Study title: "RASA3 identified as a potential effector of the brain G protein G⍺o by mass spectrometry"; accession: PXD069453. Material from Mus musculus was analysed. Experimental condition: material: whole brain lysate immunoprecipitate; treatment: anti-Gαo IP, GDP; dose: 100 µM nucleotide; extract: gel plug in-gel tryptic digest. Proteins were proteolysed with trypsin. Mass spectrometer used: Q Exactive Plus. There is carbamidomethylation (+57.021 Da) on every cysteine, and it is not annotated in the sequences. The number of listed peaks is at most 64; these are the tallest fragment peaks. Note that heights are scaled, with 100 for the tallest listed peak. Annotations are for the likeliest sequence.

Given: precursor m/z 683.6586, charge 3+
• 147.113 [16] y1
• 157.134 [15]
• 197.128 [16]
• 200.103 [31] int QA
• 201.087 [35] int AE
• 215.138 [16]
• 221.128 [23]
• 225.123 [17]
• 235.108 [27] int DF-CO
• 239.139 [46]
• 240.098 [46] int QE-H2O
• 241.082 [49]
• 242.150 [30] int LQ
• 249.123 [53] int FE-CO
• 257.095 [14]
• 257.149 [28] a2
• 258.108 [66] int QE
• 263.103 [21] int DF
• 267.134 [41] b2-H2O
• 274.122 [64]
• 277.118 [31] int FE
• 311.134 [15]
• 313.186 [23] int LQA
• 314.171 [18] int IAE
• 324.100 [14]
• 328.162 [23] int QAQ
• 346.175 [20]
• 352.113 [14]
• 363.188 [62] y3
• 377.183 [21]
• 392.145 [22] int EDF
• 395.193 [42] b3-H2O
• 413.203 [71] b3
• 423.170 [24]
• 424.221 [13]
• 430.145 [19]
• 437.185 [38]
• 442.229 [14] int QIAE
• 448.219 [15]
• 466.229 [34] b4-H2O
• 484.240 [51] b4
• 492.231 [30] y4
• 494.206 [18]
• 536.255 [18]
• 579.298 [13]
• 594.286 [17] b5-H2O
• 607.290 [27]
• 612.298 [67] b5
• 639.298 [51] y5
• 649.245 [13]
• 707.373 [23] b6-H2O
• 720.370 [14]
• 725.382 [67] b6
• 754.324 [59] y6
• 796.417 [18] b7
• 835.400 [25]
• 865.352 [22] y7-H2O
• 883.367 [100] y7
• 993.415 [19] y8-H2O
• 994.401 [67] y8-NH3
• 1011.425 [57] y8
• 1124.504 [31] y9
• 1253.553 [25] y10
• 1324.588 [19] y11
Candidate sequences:
1. (ac)-ELQAQIAELQEDFESEK, 0.70